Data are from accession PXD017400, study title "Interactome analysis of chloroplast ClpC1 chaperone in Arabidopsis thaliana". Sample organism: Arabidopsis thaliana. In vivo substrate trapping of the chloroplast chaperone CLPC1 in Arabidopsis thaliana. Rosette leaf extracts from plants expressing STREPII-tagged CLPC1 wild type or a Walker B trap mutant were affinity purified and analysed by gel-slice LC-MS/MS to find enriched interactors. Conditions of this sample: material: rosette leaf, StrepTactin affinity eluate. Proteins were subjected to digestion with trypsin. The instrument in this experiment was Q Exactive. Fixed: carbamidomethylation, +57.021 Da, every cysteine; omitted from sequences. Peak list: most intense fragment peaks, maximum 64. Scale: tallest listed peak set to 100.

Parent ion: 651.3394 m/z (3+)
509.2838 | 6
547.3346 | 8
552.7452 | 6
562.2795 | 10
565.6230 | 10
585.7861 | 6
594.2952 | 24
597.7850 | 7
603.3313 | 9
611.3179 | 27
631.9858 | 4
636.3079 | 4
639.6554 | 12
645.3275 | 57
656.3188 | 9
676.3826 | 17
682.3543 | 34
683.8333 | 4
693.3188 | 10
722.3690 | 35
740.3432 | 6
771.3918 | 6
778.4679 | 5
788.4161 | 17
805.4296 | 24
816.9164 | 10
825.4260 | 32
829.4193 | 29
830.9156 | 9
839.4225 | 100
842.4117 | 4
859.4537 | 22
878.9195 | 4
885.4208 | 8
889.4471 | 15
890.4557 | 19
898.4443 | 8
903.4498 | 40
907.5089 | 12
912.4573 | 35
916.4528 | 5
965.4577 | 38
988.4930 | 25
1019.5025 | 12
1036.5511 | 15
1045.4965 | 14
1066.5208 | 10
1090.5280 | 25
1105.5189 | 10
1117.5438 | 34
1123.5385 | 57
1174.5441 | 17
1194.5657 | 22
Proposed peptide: RPEIDAFSEELRPHQK, confident
Mods: none | Error: +2.7 ppm | Backbone bonds with an ion: 10 of 15 | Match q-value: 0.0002 | Measured neutral mass: 1950.996 Da | Order not fixed by the main ion series: P2-D5, L11-R12, P13-H14
What each peak is:
ion	m/z
y4	509.2838
y6	778.4679
y7	907.5089
y8	1036.5511
y15^2+	898.4443
b5	611.3179
b6	682.3543
b7	829.4193
b8	916.4528
b9	1045.4965
b10	1174.5441
b12^2+	722.3690
b14^2+	839.4225
b15^2+	903.4498
y15-H2O^2+	889.4471
b5-NH3	594.2952
b14-NH3^2+	830.9156
precursor-H2O^3+	645.3275
Likely interfering peptide: GHYLNATAGTCEEMIKR, charge 3, m/z 650.98; its peaks: b6 656.3188, y5 676.3826, y6 805.4296, b9 885.4208, y7 965.4577, y10 1194.5657